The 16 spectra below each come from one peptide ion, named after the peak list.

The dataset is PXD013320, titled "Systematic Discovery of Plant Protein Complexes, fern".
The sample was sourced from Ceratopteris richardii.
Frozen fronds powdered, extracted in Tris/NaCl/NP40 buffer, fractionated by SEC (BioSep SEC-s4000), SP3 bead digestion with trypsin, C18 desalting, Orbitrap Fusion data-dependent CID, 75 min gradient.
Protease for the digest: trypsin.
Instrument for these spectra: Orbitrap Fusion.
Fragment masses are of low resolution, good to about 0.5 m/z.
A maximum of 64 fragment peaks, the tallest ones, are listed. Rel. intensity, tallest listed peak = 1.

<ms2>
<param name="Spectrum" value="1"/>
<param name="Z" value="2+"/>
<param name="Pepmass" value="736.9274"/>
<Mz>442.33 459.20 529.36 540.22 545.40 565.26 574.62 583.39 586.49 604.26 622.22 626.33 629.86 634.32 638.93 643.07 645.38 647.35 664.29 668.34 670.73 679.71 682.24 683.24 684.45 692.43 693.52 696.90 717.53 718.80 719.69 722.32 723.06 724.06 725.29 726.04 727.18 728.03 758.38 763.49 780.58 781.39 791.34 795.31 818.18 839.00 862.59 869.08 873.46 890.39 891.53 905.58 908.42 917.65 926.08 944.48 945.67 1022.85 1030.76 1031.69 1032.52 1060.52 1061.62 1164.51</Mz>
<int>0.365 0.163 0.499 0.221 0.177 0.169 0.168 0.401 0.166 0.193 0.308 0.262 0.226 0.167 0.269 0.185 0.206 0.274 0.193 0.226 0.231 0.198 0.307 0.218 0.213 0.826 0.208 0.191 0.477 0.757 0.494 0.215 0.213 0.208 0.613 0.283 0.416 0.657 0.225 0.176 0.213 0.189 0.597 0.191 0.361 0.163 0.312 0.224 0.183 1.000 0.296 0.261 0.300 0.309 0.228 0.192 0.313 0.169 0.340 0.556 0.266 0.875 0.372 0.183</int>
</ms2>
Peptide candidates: {"ELGIGIVVYSPLGR": "very likely, 90%"}
Mods: none | Theoretical neutral mass: 1471.8399 Da
Annotation: 442.33 y4 | 529.36 y5 | 565.26 b6-H2O | 583.39 b6 | 692.43 y6 | 693.52 y6 iso1 | 728.03 parent-H2O^2 | 763.49 b8-H2O | 791.34 y7 | 890.39 y8 | 891.53 y8 iso1 | 944.48 b9 | 1031.69 b10 | 1032.52 b10 iso1 | 1060.52 y10 | 1061.62 y10 iso1

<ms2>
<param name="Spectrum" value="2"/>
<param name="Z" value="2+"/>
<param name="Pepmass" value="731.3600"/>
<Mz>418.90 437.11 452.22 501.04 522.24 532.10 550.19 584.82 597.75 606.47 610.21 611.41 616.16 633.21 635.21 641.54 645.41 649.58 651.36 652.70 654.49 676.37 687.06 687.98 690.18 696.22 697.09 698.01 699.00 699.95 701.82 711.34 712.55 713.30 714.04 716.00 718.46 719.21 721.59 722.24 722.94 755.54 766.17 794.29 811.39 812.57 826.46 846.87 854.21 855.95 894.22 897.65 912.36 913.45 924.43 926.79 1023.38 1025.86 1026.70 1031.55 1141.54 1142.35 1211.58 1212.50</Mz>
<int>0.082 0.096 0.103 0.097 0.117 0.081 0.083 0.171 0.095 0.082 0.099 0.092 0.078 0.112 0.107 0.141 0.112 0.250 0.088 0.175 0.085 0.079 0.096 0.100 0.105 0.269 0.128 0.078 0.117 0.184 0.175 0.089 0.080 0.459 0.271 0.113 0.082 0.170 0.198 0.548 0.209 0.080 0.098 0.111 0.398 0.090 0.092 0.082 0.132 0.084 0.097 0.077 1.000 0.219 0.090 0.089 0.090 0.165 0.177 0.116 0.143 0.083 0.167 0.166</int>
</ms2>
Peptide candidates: {"YSADLTDSTTIFK": "near certain, 99%"}
Mods: none | Theoretical neutral mass: 1460.7035 Da
Annotation: 437.11 b4 | 522.24 a5 | 532.10 b5-H2O | 550.19 b5 | 606.47 y11^2 | 633.21 b6-H2O | 651.36 b6 | 696.22 y6 | 697.09 y6 iso1 | 722.24 parent-H2O^2 | 766.17 b7 | 811.39 y7 | 812.57 y7 iso1 | 912.36 y8 | 913.45 y8 iso1 | 1211.58 y11

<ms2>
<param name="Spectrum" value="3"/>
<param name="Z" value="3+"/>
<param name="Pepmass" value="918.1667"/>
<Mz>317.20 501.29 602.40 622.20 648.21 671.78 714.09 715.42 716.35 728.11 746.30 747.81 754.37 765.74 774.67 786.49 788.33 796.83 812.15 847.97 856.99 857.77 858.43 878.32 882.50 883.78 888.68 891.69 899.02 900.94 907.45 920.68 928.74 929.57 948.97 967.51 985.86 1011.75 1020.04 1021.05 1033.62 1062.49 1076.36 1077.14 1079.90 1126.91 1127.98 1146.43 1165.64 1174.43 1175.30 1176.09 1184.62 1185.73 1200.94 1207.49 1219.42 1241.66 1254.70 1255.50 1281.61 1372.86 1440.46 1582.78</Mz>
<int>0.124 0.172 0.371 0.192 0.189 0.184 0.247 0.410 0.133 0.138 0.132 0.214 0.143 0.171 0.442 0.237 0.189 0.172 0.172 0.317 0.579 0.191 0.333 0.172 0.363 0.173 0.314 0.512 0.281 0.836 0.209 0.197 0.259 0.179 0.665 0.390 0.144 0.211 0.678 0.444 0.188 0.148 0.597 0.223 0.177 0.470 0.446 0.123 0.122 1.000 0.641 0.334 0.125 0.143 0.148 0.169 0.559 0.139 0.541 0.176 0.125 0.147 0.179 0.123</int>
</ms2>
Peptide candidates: {"NGVAVGNTPGVLTETTAELAAALTLAAAR": "very likely, 90%"}
Mods: none | Theoretical neutral mass: 2751.4767 Da
Annotation: 317.20 y3 | 501.29 y5 | 602.40 y6 | 671.78 y14^2 | 715.42 y7 | 716.35 y7 iso1 | 786.49 y8 | 928.74 y10 | 929.57 y10 iso1 | 948.97 b20^2 | 1011.75 y21-H2O^2 | 1076.36 b23^2 | 1126.91 b24^2 | 1174.43 b25-H2O^2 | 1241.66 y13 or y26^2 | 1582.78 b17

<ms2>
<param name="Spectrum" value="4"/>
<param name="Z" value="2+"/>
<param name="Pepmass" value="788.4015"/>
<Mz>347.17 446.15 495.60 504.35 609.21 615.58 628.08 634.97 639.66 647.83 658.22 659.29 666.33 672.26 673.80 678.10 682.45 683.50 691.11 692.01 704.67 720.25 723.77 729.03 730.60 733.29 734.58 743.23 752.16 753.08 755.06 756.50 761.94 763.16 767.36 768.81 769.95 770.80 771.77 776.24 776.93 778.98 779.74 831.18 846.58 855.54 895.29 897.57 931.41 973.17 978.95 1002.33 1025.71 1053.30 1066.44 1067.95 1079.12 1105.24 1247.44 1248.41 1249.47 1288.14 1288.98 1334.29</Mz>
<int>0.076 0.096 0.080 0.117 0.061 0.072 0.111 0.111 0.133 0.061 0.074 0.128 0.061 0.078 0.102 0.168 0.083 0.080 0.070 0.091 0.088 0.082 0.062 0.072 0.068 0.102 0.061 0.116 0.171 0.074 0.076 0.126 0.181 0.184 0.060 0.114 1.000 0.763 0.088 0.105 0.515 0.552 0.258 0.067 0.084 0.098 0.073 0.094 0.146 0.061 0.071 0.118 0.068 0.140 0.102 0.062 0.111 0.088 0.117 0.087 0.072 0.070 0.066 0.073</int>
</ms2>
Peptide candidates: {"NDVGSTASTAILVGDR": "very likely, 90%"}
Mods: none | Theoretical neutral mass: 1574.7900 Da
Annotation: 347.17 y3 | 446.15 y4 | 628.08 b7-NH3 | 672.26 y6 | 673.80 y14^2 | 743.23 y7 | 778.98 parent-H2O^2 | 931.41 y9 | 1002.33 y10 | 1247.44 y13 | 1248.41 y13 iso1

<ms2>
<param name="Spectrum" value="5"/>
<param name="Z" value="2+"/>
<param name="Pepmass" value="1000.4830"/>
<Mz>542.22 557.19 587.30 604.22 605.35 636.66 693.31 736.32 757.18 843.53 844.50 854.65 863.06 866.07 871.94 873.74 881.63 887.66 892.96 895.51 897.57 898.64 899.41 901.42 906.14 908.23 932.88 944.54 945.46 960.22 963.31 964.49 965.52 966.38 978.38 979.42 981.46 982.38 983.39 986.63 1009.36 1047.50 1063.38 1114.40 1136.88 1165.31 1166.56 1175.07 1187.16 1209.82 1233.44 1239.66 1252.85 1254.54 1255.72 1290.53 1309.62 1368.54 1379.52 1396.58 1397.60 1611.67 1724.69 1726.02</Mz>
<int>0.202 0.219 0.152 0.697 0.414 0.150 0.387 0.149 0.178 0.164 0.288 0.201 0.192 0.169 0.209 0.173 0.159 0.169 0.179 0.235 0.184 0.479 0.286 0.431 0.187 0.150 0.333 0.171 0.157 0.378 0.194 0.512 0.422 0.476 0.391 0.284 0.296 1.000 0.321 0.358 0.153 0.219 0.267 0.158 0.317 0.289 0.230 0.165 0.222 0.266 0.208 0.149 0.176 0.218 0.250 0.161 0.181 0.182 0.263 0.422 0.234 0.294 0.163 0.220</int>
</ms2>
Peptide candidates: {"VNYAGVSTNNYALDEIASV": "very likely, 90%"}
Mods: none | Theoretical neutral mass: 1998.9535 Da
Annotation: 587.30 b6-NH3 | 604.22 b6 | 1166.56 b11-NH3 | 1254.54 b12 | 1309.62 y12 | 1379.52 y13-NH3 | 1396.58 y13 | 1397.60 y13 iso1 | 1611.67 b15 | 1724.69 b16

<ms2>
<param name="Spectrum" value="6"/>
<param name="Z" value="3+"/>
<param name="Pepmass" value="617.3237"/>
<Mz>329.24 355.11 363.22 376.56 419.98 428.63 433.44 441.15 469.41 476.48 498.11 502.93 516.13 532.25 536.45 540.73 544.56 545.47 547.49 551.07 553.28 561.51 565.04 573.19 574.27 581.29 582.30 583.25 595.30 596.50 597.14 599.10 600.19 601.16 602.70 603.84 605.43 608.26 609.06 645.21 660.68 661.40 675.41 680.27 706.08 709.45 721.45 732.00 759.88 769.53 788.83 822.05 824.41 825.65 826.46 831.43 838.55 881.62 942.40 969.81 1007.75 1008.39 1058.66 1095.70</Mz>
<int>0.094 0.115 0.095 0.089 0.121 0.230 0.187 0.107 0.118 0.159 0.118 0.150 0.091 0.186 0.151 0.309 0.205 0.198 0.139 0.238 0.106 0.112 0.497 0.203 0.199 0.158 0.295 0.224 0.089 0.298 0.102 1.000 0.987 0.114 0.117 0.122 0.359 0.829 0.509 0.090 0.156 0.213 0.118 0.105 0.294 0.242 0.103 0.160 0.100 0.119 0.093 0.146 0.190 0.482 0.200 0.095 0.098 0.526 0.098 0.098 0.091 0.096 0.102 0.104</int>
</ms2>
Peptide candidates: {"SIIELAQTLGYEVEER": "near certain, 99%"}
Mods: none | Theoretical neutral mass: 1848.9469 Da
Annotation: 433.44 y3 | 498.11 y8^2 | 532.25 y4 | 595.30 b11^2 | 661.40 y5 | 709.45 b13^2 | 824.41 y6 | 825.65 y14^2 | 838.55 b15^2 or b8-H2O | 881.62 y7 | 1095.70 y9

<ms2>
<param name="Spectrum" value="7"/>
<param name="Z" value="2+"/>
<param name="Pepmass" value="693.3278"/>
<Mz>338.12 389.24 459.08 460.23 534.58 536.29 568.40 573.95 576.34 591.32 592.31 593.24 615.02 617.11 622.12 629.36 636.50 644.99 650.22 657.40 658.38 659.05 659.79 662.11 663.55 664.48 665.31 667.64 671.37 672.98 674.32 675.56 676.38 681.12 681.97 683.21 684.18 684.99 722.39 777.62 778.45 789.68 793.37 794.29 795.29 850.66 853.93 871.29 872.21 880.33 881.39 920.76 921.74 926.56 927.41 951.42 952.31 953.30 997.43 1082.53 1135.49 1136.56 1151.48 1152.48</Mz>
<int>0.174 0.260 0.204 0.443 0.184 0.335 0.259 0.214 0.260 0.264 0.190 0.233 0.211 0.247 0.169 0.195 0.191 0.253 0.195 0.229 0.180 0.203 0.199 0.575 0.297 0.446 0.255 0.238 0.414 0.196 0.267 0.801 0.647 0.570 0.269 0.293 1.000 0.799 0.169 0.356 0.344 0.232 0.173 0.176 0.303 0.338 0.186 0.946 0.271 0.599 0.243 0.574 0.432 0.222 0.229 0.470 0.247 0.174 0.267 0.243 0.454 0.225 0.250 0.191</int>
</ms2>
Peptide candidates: {"SFAEASMAMALEK": "near certain, 99%"}
Mods: none | Theoretical neutral mass: 1384.6367 Da
Annotation: 389.24 y3 | 460.23 y4 | 576.34 y11^2 | 591.32 y5 | 593.24 b6 | 684.18 parent-H2O^2 | 793.37 y7 | 795.29 b8 | 880.33 y8 | 881.39 y8 iso1 | 951.42 y9 | 952.31 y9 iso1 | 997.43 b10 | 1151.48 y11 | 1152.48 y11 iso1

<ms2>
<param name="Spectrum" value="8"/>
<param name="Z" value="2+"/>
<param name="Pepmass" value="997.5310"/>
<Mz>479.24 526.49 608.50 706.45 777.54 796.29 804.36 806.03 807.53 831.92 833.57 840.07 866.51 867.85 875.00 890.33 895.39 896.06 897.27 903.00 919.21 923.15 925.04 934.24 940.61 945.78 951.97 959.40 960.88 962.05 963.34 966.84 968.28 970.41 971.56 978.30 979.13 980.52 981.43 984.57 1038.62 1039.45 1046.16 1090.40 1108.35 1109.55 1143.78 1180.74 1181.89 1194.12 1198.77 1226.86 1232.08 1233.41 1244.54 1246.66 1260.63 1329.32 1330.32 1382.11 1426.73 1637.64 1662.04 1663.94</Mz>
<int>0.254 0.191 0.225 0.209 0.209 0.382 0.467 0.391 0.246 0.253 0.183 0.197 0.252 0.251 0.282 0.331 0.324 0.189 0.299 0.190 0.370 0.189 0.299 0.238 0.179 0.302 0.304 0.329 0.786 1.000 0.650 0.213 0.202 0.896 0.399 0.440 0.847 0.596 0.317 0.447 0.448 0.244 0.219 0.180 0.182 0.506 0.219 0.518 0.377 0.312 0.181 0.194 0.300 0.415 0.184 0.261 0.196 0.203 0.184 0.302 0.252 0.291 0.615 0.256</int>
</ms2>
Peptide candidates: {"GM[+15.9949]GAPLATVAAFNAVLFTAR": "very likely, 85%"}
Mods: oxidation on M2 | Theoretical neutral mass: 1993.0455 Da
Annotation: 706.45 y6 | 777.54 y7 | 831.92 y16^2 | 1038.62 y9 | 1039.45 y9 iso1 | 1109.55 y10 | 1180.74 y11 | 1181.89 y11 iso1 | 1662.04 y16

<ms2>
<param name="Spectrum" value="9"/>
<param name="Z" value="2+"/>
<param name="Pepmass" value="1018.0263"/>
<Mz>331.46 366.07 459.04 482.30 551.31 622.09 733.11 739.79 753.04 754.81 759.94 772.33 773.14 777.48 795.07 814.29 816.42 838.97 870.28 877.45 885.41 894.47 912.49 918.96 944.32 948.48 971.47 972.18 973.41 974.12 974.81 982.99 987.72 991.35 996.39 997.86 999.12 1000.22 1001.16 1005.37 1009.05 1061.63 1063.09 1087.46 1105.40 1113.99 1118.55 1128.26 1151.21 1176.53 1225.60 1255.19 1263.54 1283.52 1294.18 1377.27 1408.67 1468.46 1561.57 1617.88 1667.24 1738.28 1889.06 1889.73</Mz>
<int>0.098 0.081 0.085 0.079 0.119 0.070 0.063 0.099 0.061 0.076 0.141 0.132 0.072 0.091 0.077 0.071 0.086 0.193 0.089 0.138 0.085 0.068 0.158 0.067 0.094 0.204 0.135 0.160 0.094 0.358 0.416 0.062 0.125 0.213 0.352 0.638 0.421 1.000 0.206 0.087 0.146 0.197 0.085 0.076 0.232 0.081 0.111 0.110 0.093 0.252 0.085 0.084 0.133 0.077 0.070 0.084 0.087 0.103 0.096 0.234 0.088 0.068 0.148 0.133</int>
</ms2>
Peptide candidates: {"DLMVTVLSAMGEEQISAIK": "near certain, 99%"}
Mods: none | Theoretical neutral mass: 2034.0377 Da
Annotation: 459.04 b4 | 772.33 b7 | 773.14 b7 iso1 | 912.49 b9-H2O | 974.81 y9 | 1009.05 parent-H2O^2 | 1061.63 b10 | 1087.46 y10-H2O | 1105.40 y10 | 1118.55 b11 | 1176.53 y11 | 1263.54 y12 | 1617.88 b15 | 1889.06 b18

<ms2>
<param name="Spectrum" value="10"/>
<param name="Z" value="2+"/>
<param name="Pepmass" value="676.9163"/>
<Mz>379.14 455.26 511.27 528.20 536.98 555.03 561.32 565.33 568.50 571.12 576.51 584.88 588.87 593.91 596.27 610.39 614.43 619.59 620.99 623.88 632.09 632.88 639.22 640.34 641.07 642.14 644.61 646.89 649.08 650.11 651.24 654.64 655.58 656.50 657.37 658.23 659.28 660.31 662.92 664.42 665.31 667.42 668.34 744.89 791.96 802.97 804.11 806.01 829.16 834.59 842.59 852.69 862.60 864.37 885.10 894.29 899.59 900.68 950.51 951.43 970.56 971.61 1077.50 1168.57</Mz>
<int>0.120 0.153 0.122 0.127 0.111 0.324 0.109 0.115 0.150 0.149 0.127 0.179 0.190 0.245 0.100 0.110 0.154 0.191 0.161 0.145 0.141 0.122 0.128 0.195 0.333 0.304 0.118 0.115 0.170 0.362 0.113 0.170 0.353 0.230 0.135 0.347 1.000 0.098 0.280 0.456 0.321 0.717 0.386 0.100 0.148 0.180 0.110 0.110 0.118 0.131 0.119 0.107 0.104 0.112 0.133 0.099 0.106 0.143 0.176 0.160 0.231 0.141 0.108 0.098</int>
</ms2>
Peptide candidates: {"LGLVAGGAAAAAALVK": "very likely, 90%"}
Mods: none | Theoretical neutral mass: 1351.8187 Da
Annotation: 511.27 b6 | 568.50 b7 | 639.22 b8 | 667.42 parent-H2O^2 | 842.59 y10 | 852.69 b11 | 899.59 y11 | 970.56 y12 | 971.61 y12 iso1

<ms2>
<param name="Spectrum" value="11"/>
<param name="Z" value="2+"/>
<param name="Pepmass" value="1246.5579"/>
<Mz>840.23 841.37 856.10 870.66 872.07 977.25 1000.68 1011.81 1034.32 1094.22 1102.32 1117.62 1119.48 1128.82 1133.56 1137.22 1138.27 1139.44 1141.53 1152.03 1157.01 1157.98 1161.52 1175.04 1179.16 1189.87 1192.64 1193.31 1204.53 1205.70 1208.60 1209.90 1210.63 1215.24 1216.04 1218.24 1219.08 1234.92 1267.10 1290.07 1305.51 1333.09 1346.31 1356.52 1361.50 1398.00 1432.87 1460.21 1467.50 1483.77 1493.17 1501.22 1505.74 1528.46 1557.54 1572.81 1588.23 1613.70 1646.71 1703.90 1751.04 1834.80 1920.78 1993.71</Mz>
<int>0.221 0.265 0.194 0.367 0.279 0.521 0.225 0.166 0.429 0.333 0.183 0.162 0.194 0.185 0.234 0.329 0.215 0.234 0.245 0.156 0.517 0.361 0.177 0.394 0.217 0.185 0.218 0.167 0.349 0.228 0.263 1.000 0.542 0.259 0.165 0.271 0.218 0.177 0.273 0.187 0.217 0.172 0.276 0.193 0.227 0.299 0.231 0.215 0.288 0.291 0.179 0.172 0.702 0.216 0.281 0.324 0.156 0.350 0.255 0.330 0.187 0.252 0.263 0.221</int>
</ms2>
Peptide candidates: {"FSLYFMGYENVDDAPEDPVQR": "very likely, 90%"}
Mods: none | Theoretical neutral mass: 2491.1002 Da
Annotation: 840.23 y7 | 1141.53 y10 | 1483.77 y13 | 1646.71 y14 | 1703.90 y15 | 1834.80 y16 | 1993.71 b17

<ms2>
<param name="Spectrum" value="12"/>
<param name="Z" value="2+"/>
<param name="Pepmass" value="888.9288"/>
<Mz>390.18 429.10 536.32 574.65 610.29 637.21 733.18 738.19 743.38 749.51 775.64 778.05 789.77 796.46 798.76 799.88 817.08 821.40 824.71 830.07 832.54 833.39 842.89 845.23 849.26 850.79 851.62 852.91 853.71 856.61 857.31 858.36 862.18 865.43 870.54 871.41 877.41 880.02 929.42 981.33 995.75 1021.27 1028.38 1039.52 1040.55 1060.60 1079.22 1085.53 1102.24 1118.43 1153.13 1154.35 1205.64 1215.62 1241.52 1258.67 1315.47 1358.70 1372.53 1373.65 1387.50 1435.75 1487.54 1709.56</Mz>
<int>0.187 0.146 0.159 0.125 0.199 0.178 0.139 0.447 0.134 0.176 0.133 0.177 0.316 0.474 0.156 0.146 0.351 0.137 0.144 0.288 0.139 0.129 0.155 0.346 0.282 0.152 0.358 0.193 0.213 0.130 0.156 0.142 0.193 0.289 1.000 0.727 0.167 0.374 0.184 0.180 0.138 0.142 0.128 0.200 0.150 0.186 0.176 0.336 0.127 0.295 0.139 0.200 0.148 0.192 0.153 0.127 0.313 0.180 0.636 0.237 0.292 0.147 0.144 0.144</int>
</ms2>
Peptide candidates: {"GSFIGTEM[+15.9949]SLTTTLM[+15.9949]R": "near certain, 99%"}
Mods: oxidation on M8 and oxidation on M15 | Theoretical neutral mass: 1775.8434 Da
Annotation: 536.32 y4 | 637.21 y5 | 738.19 y6 | 743.38 y13^2 | 817.08 y14^2 | 821.40 b8-H2O | 851.62 y7 | 880.02 parent-H2O^2 | 1021.27 b10-H2O | 1039.52 b10 | 1040.55 b10 iso1 | 1085.53 y9 | 1241.52 b12 | 1315.47 y11 | 1372.53 y12 | 1373.65 y12 iso1

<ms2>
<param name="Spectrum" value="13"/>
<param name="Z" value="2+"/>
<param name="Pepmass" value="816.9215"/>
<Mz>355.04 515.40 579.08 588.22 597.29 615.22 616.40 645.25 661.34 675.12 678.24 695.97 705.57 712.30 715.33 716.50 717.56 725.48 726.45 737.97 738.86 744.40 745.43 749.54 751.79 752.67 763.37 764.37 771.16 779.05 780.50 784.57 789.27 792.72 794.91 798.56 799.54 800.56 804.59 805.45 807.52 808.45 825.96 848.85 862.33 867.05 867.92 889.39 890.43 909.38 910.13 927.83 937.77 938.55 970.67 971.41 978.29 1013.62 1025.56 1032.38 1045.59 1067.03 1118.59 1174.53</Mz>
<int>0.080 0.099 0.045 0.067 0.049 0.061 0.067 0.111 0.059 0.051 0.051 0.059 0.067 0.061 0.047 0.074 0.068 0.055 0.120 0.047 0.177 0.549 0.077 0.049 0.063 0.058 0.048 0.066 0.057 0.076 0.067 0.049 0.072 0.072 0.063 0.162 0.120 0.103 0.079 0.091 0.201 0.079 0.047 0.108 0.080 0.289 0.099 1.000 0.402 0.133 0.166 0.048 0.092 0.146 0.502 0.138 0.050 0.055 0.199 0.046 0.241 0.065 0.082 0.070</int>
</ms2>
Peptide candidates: {"VVLFEGVPNYPDAGR": "near certain, 99%"}
Mods: none | Theoretical neutral mass: 1631.8308 Da
Annotation: 515.40 y5 | 645.25 b6 | 678.24 y6 | 726.45 b7-H2O | 744.40 b7 | 745.43 b7 iso1 | 889.39 y8 | 890.43 y8 iso1 | 938.55 b9-NH3 | 971.41 y9-NH3 | 1045.59 y10 | 1118.59 b10 | 1174.53 y11

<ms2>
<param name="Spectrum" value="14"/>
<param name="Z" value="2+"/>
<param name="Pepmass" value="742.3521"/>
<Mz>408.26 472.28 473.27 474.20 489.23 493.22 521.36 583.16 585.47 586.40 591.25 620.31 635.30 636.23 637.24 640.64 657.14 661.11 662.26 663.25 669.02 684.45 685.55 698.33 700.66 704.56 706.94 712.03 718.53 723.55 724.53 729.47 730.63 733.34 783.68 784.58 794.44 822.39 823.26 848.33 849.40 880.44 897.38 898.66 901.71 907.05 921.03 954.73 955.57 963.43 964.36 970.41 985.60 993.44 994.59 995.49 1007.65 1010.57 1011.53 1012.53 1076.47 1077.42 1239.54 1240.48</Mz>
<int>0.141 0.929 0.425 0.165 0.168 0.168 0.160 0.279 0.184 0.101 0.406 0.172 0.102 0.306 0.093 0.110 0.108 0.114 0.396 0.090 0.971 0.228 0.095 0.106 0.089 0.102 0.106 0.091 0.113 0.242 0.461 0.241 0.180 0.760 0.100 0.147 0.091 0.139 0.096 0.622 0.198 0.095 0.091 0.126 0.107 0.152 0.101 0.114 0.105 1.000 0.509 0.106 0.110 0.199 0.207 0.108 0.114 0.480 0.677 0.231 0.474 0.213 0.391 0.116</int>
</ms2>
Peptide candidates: {"FPYLDWANQSSR": "near certain, 99%"}
Mods: none | Theoretical neutral mass: 1482.6892 Da
Annotation: 408.26 b3 | 493.22 a4 | 521.36 b4 | 591.25 y5 | 620.31 y10^2 | 636.23 b5 | 637.24 b5 iso1 | 662.26 y6 | 663.25 y6 iso1 | 669.02 y11^2 | 733.34 parent-H2O^2 | 822.39 b6 | 848.33 y7 | 849.40 y7 iso1 | 963.43 y8 | 964.36 y8 iso1 | 1076.47 y9 | 1077.42 y9 iso1 | 1239.54 y10 | 1240.48 y10 iso1

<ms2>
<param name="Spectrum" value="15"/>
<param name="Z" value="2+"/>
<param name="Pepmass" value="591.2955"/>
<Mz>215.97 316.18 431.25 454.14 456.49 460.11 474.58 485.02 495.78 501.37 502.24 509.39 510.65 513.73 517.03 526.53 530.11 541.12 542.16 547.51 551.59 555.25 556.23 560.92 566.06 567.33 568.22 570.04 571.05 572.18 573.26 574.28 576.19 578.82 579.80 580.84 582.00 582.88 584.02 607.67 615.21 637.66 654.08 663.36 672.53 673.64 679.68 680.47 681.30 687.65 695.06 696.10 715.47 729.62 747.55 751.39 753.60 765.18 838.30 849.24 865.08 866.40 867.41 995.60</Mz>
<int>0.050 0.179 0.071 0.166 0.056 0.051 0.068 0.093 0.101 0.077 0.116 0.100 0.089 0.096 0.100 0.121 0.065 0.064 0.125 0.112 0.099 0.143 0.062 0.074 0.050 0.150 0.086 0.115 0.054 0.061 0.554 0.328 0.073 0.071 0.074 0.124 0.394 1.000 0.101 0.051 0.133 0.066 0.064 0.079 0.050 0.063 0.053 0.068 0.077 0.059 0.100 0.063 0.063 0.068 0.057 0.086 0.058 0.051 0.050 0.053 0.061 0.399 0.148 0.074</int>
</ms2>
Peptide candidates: {"WEDALISYGK": "near certain, 99%"}
Mods: none | Theoretical neutral mass: 1180.5764 Da
Annotation: 316.18 b2 | 431.25 b3 | 454.14 y4 | 502.24 b4 | 567.33 y5 | 582.00 parent-H2O^2 | 615.21 b5 | 663.36 y6-NH3 | 680.47 y6 | 751.39 y7 | 866.40 y8 | 867.41 y8 iso1 | 995.60 y9

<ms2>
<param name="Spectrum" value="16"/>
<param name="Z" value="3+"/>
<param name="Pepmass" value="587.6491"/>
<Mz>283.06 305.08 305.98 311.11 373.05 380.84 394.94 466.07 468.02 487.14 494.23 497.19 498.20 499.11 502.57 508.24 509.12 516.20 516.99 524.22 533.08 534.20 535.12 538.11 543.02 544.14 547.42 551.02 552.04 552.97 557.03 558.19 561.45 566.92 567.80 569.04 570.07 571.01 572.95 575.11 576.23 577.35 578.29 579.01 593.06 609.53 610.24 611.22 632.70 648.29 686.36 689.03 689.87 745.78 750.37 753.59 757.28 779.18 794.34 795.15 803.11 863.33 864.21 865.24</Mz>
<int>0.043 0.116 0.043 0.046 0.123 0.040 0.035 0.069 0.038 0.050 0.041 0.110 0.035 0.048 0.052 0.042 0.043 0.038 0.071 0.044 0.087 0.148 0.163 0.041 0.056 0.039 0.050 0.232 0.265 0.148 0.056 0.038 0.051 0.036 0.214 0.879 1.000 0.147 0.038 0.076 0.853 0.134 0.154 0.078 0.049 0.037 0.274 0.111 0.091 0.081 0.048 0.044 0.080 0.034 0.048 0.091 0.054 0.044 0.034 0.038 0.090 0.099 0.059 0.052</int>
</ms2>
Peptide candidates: {"GVVQLIFNNQFQPEK": "very likely, 95%"}
Mods: none | Theoretical neutral mass: 1759.9257 Da
Annotation: 373.05 y3 | 497.19 b5 | 498.20 b5 iso1 | 576.23 y9^2 | 610.24 b6 | 611.22 b6 iso1 | 632.70 y10^2 | 648.29 y5 | 753.59 y12^2 | 757.28 b7 | 803.11 y13^2